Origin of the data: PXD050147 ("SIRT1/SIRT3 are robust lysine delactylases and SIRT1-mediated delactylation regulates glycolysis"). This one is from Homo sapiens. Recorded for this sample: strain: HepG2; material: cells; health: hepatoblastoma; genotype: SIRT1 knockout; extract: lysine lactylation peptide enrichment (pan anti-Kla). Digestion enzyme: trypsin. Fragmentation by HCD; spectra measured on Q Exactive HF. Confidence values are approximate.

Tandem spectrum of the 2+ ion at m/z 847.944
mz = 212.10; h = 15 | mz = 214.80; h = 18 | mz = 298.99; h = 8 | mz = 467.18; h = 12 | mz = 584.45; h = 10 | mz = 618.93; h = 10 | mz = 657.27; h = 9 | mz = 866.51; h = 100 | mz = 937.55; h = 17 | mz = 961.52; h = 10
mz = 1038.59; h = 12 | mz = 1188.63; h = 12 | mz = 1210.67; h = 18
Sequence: DPNSATATAPPSPLK(+72.02)R - 35%
Precursor neutral mass: 1693.873 Da
Peak assignments:
212.10,int PN
467.18,b5-H2O
657.27,b7
866.51,y7
937.55,y8
1038.59,y9
1210.67,y11